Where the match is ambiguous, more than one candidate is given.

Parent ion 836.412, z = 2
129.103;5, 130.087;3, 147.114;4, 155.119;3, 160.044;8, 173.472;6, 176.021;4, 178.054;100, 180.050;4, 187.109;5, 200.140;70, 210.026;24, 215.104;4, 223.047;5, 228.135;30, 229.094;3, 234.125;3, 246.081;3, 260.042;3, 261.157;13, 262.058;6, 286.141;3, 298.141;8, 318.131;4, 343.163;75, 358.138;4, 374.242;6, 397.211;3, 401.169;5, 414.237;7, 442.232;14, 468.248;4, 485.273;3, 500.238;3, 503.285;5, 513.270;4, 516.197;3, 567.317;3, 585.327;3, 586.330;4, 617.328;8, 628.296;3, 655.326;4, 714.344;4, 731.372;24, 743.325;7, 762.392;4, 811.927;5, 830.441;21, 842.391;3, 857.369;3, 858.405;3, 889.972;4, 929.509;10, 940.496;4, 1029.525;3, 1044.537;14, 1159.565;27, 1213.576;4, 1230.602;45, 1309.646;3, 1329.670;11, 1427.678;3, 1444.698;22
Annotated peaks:
* 129.103 = y1-H2O
* 130.087 = y1-NH3
* 147.114 = y1
* 187.109 = int(DV-CO)
* 200.140 = a2
* 215.104 = int(DV)
* 228.135 = b2
* 229.094 = int(NN)
* 261.157 = y2
* 286.141 = int(DVA)
* 343.163 = b3
* 358.138 = int(NNE)
* 374.242 = y3
* 401.169 = int(DVAD)
* 414.237 = a4
* 442.232 = b4
* 485.273 = y4-H2O
* 503.285 = y4
* 513.270 = b5
* 617.328 = y5
* 628.296 = b6
* 714.344 = y6-NH3
* 731.372 = y6
* 743.325 = b7
* 830.441 = y7
* 842.391 = b8
* 929.509 = y8
* 1044.537 = y9
* 1159.565 = y10
* 1213.576 = y11-NH3
* 1230.602 = y11
* 1329.670 = y12
* 1427.678 = y13-NH3
* 1444.698 = y13
Best match: [Carbamidomethyl]-GLDVADDVVNNEINK
ID confidence: 70%
Precursor neutral mass: 1670.809 Da

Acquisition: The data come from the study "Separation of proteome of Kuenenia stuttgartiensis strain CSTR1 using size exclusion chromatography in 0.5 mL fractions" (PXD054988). This one is from Candidatus Kuenenia stuttgartensis. Experimental condition: run type: fraction series; strain: CSTR1; material: cell extract; extract: size exclusion fraction F18 (0.5 mL); fraction: F18. Digestion enzyme: trypsin. Fragmentation: HCD; instrument: Orbitrap Fusion.